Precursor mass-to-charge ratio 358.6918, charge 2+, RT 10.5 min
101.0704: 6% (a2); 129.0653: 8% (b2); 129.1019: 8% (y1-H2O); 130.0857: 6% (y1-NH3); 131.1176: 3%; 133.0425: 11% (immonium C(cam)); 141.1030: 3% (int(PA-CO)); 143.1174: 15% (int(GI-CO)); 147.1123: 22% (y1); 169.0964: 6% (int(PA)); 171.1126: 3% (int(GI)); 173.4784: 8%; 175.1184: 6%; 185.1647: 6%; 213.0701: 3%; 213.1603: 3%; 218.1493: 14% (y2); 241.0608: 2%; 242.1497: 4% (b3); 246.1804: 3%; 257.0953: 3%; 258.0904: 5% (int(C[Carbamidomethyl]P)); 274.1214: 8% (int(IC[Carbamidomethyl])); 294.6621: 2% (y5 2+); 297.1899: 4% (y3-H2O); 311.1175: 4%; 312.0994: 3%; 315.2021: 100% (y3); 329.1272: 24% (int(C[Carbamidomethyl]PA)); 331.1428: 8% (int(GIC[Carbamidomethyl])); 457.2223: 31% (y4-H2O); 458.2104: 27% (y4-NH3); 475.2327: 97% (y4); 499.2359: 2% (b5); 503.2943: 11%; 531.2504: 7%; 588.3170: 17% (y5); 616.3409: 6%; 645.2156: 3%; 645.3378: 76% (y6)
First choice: AGIC[Carbamidomethyl]PAK
Estimated confidence: 0.99
Calculated monoisotopic mass: 715.3687 Da | Precursor error: +0.5 ppm | Backbone bonds with an ion: 6 of 6 | Source protein: Reticulon-like protein (rtn1, B6JZ25) | Protein positions: 144-150 | Protein's organism: Schizosaccharomyces japonicus | Stretches of unproven order: none

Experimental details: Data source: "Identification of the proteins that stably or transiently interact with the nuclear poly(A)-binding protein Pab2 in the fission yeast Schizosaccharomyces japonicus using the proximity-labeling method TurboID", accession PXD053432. This sample is of Schizosaccharomyces japonicus origin. The study asks which proteins stably or transiently associate with the nuclear poly(A)-binding protein Pab2 in fission yeast Schizosaccharomyces japonicus, as part of work on Pab2's role in centromeric heterochromatin. Biotinylated proteins from a strain expressing Pab2-TurboID were compared with those from the untagged parental strain. Conditions of this sample: material: vegetative cells; genotype: Pab2-TurboID fusion; treatment: bait: Pab2-TurboID proximity labeling; extract: streptavidin enrichment of biotinylated proteins. Proteins were proteolysed with trypsin. How were the spectra acquired? On Orbitrap Fusion, using HCD.